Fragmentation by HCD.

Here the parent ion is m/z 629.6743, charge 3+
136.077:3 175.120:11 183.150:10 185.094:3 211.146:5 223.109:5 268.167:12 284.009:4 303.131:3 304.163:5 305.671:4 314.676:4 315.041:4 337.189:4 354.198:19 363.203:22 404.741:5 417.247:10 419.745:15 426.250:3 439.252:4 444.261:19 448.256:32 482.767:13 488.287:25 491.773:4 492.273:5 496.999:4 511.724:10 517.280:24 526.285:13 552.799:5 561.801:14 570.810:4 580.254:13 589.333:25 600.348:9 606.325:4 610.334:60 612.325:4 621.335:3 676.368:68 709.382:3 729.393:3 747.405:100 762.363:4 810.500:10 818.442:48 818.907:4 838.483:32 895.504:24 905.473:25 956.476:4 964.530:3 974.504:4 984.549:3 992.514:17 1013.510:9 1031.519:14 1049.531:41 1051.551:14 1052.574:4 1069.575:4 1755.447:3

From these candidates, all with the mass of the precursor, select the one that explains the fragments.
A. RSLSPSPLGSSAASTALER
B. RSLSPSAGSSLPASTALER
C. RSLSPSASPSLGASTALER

Answer: A, RSLSPSPLGSSAASTALER.

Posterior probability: 99%
Annotated peaks: y1 at 175.12; y2 at 304.16; y3 at 417.25; y4 at 488.29; y5 at 589.33; y6 at 676.37; y7 at 747.41; y8 at 818.44; y9 at 905.47; y10 at 992.51; y11 at 1049.53; b4 at 444.26; b6^2 at 314.68; b7^2 at 363.20; b8 at 838.48; b8^2 at 419.75; b9 at 895.50; b9^2 at 448.26; b10^2 at 491.77; b11 at 1069.58; b12^2 at 570.81; b13^2 at 606.33; y7-H2O at 729.39; y10-H2O at 974.50; y11-H2O at 1031.52; y13-H2O^2 at 621.34; b4-H2O at 426.25; b6-H2O at 610.33; b6-H2O^2 at 305.67; b7-H2O^2 at 354.20; b9-H2O^2 at 439.25; b10-H2O at 964.53; b10-H2O^2 at 482.77; b11-H2O at 1051.55; b11-H2O^2 at 526.29; b12-H2O^2 at 561.80; PL-CO internal at 183.15; SP internal at 185.09; PL internal at 211.15; PLG internal at 268.17; GSSA internal at 303.13; b10^2 M+1 at 492.27